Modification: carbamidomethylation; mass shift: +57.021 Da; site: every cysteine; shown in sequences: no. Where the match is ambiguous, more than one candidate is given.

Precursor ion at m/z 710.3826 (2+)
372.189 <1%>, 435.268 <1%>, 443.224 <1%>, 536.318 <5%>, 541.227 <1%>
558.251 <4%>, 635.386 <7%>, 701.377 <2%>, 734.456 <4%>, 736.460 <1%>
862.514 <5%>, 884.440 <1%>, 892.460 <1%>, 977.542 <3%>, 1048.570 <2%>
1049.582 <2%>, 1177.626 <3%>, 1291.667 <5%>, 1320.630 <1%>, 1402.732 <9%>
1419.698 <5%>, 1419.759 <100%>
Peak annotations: 372.19 b3; 435.27 y3; 443.22 b4; 536.32 y4; 541.23 b5-NH3; 558.25 b5; 635.39 y5; 701.38 precursor-H2O²⁺; 734.46 y6; 862.51 y7; 884.44 b8; 977.54 y8; 1048.57 y9; 1177.63 y10; 1291.67 y11; 1419.76 precursor
Possible identities:
1. KNEADQVVTLFR (confidence 99%)
Theoretical neutral mass: 1418.7518 Da
Error: -0.8 ppm
Explained intensity: 88%
Bonds covered: 9 of 11
From protein: GMP synthase [glutamine-hydrolyzing] (guaA, B8GVI7)
Position in protein: 262-273
Protein's organism: Caulobacter vibrioides
Order taken from the database: L10-R12

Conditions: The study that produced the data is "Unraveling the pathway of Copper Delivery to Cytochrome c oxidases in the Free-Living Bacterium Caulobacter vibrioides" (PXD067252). Source organism: Caulobacter vibrioides NA1000. Recorded for this sample: strain: NA1000; material: whole cells. Enzyme: trypsin. Mass spectrometer: timsTOF Pro.